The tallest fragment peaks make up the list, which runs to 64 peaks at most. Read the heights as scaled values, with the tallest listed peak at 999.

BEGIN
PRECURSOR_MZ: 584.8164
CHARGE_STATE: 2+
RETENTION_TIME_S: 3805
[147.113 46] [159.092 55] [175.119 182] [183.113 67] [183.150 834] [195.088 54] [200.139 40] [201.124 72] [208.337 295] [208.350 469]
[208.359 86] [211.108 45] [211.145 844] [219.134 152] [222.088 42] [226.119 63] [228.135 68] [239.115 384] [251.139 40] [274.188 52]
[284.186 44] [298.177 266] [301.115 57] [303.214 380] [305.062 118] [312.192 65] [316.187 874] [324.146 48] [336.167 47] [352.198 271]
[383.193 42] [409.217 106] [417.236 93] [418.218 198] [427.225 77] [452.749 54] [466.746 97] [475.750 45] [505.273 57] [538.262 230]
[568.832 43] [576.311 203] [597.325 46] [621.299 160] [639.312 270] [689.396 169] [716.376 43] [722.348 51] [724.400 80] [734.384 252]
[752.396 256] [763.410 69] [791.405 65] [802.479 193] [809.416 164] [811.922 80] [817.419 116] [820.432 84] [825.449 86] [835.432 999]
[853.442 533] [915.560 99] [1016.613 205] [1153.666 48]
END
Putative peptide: THLGETLTPLS 99%
PTMs: none
Calculated monoisotopic mass: 1167.6136 Da
Mass error: +4.0 ppm
Specificity: one end was not made by the enzyme
Residues whose order the peaks leave open: T1-H2, L10-S11
Explained peaks: internal-PL-CO at 183.15, y2-H2O at 201.12, internal-PL at 211.15, y2 at 219.13, b2 at 239.12, y3-H2O at 298.18, internal-LTP at 312.19, y3 at 316.19, b3 at 352.20, b4 at 409.22, y4 at 417.24, b8-H2O++ at 418.22, b8++ at 427.23, b9-H2O++ at 466.75, b9++ at 475.75, b5 at 538.26, b6-H2O at 621.30, b6 at 639.31, a7 at 724.40, b7-H2O at 734.38, b7 at 752.40, a8 at 825.45, b8-H2O at 835.43, b8 at 853.44

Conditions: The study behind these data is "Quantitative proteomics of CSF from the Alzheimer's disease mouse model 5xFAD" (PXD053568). Organism(s): Mus musculus. Sample details: material: cerebrospinal fluid. Protease: trypsin. Fragmentation by HCD; spectra measured on Q Exactive HF.